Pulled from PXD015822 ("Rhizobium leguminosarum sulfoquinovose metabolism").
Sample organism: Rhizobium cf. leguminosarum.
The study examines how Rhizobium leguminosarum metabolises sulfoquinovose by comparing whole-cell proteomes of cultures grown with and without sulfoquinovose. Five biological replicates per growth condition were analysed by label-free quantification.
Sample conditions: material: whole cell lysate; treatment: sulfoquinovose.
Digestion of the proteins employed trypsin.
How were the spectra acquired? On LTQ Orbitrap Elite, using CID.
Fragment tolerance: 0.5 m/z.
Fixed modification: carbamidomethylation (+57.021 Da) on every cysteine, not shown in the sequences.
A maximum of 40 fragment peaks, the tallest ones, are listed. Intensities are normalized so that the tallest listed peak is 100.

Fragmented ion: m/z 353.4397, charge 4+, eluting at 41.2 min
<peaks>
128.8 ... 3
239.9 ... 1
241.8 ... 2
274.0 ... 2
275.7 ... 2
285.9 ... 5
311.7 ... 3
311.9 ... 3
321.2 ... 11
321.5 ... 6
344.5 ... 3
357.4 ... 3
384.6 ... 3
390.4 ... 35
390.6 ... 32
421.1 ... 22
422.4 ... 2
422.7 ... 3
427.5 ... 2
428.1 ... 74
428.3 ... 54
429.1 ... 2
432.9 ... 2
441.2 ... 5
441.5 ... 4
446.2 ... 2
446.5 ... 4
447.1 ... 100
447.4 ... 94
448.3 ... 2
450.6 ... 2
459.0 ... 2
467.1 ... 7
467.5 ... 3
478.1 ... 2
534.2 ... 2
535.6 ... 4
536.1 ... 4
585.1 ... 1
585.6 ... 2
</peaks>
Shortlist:
1. AGIVHFGVGNFHR | high, 95%
Modifications: none; Molecular formula: C65H95N21O15; Calculated mass: 1409.7317 Da; Explained intensity: 44%; Cleavages seen: 6 of 12; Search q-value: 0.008
Fragment matches:
y_2: 311.9
y_8++: 467.1
y_9++: 535.6
y_10+++: 390.4
y_11+++: 428.1
y_12+++: 447.1
b_2: 128.8
b_3: 241.8